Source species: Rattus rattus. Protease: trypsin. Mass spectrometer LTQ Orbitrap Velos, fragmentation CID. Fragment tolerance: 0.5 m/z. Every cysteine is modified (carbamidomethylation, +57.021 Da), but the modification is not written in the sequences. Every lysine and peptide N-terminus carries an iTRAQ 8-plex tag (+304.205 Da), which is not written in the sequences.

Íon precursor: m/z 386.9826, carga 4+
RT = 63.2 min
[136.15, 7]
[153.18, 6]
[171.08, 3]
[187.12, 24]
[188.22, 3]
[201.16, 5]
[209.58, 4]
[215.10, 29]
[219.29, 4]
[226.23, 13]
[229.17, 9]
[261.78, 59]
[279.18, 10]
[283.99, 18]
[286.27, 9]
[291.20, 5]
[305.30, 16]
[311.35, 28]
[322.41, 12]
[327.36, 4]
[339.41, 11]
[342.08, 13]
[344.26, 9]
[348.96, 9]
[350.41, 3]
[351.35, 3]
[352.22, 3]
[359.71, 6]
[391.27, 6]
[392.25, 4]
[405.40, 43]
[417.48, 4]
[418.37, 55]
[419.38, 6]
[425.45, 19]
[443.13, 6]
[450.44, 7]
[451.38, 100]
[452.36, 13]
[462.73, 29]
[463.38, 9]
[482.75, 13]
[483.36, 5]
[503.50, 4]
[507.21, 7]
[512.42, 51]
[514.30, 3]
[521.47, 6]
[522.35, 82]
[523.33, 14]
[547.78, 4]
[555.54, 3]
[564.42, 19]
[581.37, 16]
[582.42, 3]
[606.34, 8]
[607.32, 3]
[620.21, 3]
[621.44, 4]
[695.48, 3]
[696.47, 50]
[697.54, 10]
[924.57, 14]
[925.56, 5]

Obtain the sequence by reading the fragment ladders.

From precursor m/z 386.9826 and charge 4+, the neutral mass comes to 1543.901 Da.

y series, reading in from the C-terminus, initial value water plus a proton (19.018):
y1 451.38: +432.36 = K(+304.21)
y2 522.35: +70.97 = A
y3 621.44: +99.09 = V
Last y ion to MH+: 923.47 = an open gap

We read the b series from the N-terminus, starting from a proton (1.007):
b1 418.37: +417.36 = L/I with the terminal +304.21
b2 581.37: +163.00 = Y
b3 696.47: +115.10 = D
b5 924.57: +228.10 = tentatively D + L/I, or E + V, or M + P, or N + N, order unknown
Last b ion to MH+ minus water: 602.33 = an open gap

What the steps support is LYD<gap 228.10>VAK; they leave the rest open. Any L could be I.

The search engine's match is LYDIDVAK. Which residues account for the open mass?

ID accounts for the 228.10 gap (calc. 228.111).
The peptide's calculated mass is 1543.907 Da.

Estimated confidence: 99%
Assigned peaks:
136.15 Y immonium
226.23 y1²⁺
261.78 y2²⁺
311.35 y3²⁺
348.96 b3²⁺
405.40 b4²⁺
418.37 b1
419.38 b1 iso1
425.45 y5²⁺
451.38 y1
452.36 y1 iso1
462.73 b5²⁺
482.75 y6²⁺
512.42 b6²⁺
522.35 y2
523.33 y2 iso1
564.42 y7²⁺
581.37 b2
582.42 b2 iso1
621.44 y3
696.47 b3
697.54 b3 iso1
924.57 b5
925.56 b5 iso1